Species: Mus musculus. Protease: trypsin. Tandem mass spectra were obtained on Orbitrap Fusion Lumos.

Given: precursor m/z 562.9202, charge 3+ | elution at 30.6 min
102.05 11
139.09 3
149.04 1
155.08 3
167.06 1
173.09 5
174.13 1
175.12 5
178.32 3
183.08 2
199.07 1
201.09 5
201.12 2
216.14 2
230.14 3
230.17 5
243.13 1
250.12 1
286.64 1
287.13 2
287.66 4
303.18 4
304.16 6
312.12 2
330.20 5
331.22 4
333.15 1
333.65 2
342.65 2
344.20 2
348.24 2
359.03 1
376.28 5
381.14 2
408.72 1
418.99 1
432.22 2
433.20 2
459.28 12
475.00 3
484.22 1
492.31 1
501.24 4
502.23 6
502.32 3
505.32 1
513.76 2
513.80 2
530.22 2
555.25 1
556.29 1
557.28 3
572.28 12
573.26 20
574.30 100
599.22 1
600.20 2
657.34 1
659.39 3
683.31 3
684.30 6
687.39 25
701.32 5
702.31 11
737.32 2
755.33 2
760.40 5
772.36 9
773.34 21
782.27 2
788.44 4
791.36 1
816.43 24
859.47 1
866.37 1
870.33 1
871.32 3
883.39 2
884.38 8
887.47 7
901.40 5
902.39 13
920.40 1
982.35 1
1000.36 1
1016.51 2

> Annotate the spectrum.
ion	m/z
y1	175.12
y2	304.16
y3	433.20
y4	600.20
y7	871.32
y8	1000.36
b1	331.22
b2	459.28
b3	574.30
b4	687.39
b5	816.43
b6	887.47
b7	1016.51
y2-NH3	287.13
y4-H3PO4	502.23
y5-H3PO4	573.26
y6-H3PO4	702.31
y6-H2O	782.27
y7-H3PO4	773.34
y8-H3PO4	902.39
y8-H2O	982.35
b3-H2O	556.29
b3-NH3	557.28
a4	659.39
a5	788.44
a6	859.47
int. EA-CO	173.09
int. EA-H2O	183.08
int. EA	201.09
int. IE	243.13
imm E	102.05
cleaved tag	230.17

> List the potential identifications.
1) (tmt)-TQDIEAEAS(ph)EER [near certain, 99%]

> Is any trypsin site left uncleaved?
None were missed.

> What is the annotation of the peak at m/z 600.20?
Ion: y4. m/z: 600.20. Corresponds to the last 4 residues (SEER), charge 1+.